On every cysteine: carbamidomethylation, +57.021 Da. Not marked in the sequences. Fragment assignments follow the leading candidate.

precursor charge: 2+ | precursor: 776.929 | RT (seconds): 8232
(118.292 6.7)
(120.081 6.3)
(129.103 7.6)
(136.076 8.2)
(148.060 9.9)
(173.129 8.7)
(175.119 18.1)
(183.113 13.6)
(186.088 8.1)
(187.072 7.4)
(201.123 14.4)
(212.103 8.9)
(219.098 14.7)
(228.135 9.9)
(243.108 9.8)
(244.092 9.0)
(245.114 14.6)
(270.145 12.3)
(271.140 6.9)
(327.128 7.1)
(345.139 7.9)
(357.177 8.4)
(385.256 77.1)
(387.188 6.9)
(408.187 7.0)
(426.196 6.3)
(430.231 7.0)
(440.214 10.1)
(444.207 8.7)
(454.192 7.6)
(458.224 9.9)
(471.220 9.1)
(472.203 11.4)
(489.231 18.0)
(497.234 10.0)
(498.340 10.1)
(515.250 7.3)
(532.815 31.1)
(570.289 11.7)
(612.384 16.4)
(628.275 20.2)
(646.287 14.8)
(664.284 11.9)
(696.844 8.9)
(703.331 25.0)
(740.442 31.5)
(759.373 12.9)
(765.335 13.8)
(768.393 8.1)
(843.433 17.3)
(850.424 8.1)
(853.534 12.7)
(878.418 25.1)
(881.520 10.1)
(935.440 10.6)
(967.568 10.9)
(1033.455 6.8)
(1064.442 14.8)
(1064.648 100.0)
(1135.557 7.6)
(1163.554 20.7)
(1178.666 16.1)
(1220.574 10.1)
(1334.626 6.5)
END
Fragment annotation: {"y1": 175.12, "y3": 385.26, "y4": 498.34, "y5": 612.38, "y6": 740.44, "y7": 853.53, "y8": 967.57, "y9(2+)": 532.82, "y10": 1178.67, "b2": 201.12, "b5": 489.23, "b2-H2O": 183.11, "b3-H2O": 270.15, "b4-H2O": 357.18, "b5-H2O": 471.22, "b5-NH3": 472.20, "a2": 173.13}
Peptide: LSSSNPNLQNIPIR
Probability: 99%
PTMs: none
Molecular formula: C66H113N21O22
Backbone bonds with an ion: 10 of 13
Neutral mass: 1551.843 Da

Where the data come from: Conditions of this sample: organism: Synechococcus; treatment: cyanophage infection. Digest: trypsin. The instrument in this experiment was Q Exactive; ions were fragmented by HCD.